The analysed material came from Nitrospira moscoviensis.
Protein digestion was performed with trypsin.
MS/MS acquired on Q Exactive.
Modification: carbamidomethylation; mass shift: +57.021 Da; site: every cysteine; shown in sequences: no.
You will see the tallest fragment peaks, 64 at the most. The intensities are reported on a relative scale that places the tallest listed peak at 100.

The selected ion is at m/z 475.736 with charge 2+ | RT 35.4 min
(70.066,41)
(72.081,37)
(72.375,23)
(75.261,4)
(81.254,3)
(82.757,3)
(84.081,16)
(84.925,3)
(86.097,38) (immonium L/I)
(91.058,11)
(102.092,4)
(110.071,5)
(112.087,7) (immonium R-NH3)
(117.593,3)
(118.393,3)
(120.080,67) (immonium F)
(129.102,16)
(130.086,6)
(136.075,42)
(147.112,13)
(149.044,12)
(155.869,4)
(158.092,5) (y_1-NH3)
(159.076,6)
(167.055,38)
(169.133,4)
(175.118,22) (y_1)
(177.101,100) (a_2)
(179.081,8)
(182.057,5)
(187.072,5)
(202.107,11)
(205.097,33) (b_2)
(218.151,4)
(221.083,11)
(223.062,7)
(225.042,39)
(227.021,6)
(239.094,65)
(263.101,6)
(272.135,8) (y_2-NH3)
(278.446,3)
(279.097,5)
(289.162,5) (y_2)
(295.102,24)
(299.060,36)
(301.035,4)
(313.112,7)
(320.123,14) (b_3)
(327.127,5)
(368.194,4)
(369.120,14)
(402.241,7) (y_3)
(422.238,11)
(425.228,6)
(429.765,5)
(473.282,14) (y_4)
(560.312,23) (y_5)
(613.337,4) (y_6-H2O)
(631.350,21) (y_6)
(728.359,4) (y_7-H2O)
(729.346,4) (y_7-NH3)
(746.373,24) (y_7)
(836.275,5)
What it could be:
1. GFDASALNR	0.99
Formula: C40H63N13O14; Calculated monoisotopic mass: 949.4617 Da; Protein match: TonB-dependent receptor (NITMOv2_1614, A0A0K2GAR6); Location: 548-556; Neutral mass: 949.457 Da; Residues whose order the peaks leave open: G1-F2